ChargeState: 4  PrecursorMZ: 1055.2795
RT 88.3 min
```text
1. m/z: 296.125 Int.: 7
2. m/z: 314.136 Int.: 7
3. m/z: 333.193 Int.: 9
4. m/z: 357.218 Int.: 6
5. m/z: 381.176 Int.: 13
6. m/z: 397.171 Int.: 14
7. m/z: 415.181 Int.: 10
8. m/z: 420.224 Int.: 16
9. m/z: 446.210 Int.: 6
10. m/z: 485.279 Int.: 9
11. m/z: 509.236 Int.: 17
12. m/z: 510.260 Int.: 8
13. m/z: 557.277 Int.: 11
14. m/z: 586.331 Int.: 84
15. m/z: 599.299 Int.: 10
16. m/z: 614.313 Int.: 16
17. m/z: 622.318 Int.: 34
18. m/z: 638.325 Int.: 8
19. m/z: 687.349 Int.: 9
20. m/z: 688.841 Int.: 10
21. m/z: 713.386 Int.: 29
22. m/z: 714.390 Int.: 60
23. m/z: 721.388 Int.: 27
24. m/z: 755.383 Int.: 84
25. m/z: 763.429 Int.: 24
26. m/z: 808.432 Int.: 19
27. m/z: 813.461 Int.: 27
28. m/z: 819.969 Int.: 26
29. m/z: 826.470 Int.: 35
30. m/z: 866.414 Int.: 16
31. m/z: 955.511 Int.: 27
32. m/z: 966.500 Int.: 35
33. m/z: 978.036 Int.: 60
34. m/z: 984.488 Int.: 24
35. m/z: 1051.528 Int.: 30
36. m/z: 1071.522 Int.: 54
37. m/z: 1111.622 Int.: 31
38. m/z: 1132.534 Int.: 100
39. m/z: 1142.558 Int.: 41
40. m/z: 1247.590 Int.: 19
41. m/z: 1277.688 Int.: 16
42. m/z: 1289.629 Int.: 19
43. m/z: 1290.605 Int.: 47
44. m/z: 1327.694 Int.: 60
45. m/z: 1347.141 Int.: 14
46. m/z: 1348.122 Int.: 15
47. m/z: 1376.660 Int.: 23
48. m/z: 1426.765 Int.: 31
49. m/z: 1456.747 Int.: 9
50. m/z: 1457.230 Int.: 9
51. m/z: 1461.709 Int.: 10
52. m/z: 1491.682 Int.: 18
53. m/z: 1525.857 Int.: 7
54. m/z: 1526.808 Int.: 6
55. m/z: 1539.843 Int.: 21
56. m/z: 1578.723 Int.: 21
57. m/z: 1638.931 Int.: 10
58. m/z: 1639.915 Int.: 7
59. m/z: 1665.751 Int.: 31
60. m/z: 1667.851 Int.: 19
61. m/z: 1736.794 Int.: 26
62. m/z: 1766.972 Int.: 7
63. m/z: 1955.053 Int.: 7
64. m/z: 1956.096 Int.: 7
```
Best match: KDLQEVIELTKDLLSTQPSETLASSDSFASTQPTHSWK (prob. 0.99)
Modifications: none; Formula: C184H293N47O66; Monoisotopic mass: 4217.1016 Da; Precursor mass error: -3.0 ppm; Explained intensity: 56%; Measured neutral mass: 4217.089 Da; Order not fixed by the main ion series: K1-L3, L9-L13, S15-Q17, P18-L22, T31-Q32, P33-T34, W37-K38
Peak labels: y21(2+) at 1132.534, y6 at 755.383, b17(2+) at 978.036, y9 at 1071.522, y24(2+) at 1290.605, y10 at 1142.558, b7 at 826.470, y15 at 1665.751, b6 at 713.386, b8 at 955.511, b14(2+) at 819.969, y16 at 1736.794, y8 at 984.488, b13(2+) at 763.429, y12 at 1376.660, y14 at 1578.723, y11 at 1289.629, y13 at 1491.682, b5 at 614.313, y7-17 at 866.414, y3 at 420.224, y25(2+) at 1347.141, y4 at 557.277, PSET internal at 415.181, y12(2+) at 688.841, b14 at 1638.931, b4 at 485.279, b27-17(2+) at 1456.747, y2 at 333.193, b17 at 1955.053, b13 at 1525.857, PSE internal at 314.136, PSE-18 internal at 296.125, b3 at 357.218

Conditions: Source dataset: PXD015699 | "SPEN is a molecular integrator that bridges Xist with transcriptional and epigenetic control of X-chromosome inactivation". The sample under study is from Mus musculus. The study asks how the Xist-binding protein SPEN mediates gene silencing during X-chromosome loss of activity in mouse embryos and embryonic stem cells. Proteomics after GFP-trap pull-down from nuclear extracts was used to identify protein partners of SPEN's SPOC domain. Sample conditions: material: nuclear extract; extract: GFP-trap immunoprecipitate. Digestion: trypsin. Mass spectrometer Q Exactive HF-X, fragmentation HCD.